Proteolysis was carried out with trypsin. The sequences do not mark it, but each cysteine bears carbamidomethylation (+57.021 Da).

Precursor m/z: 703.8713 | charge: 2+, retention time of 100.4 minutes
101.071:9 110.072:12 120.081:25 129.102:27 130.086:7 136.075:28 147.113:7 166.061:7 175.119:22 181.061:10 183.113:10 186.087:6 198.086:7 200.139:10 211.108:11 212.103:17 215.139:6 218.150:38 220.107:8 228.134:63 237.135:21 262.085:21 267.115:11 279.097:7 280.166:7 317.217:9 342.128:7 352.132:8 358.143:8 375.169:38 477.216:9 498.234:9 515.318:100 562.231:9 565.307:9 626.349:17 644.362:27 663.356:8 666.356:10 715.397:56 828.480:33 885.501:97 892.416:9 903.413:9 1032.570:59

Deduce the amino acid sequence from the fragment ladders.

Precursor m/z 703.8713, charge 2+, neutral mass 1405.728 Da.

For the y series, read from the C-terminus and start from water plus a proton (19.018):
y1 147.113: +128.095 = K
y2 218.150: +71.037 = A
y3 317.217: +99.067 = V
y5 515.318: +198.101 = a gap that fits P + T (order open)
y6 644.362: +129.044 = E
y7 715.397: +71.035 = A
y8 828.480: +113.083 = L/I
y9 885.501: +57.021 = G
y10 1032.570: +147.069 = F
How far from the last y ion to MH+? 374.17 = a gap that this step does not resolve

Reading from the N-terminal end, the b series starts at a proton (1.007):
b2 228.134: +227.127 = a gap that fits A + R, or L/I + N, or Q + V (order open)
b3 375.169: +147.035 = M(+15.99)
b? 892.416: +517.247 = a gap that this step does not resolve

Result: (227.127 Da)M[Oxidation]FGLAE(198.101 Da)VAK, incomplete where a mass is shown. I and L are not distinguished.

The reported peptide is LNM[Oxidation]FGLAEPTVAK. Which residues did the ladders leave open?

LN accounts for the 227.127 gap (calc. 227.127).
PT accounts for the 198.101 gap (calc. 198.100).
The whole peptide comes to 1405.728 Da, against 1405.728 measured.

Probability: 99%
Matched peaks: 120.08 imm. F | 129.10 y1-H2O+ | 130.09 y1-NH3+ | 147.11 y1+ | 200.14 a2+ | 211.11 b2-NH3+ | 218.15 y2+ | 228.13 b2+ | 262.09 internal-NM[Oxidation] | 317.22 y3+ | 352.13 internal-M[Oxidation]FG | 358.14 b3-NH3+ | 375.17 b3+ | 515.32 y5+ | 562.23 b5-NH3+ | 626.35 y6-H2O+ | 644.36 y6+ | 715.40 y7+ | 828.48 y8+ | 885.50 y9+ | 892.42 b8+ | 1032.57 y10+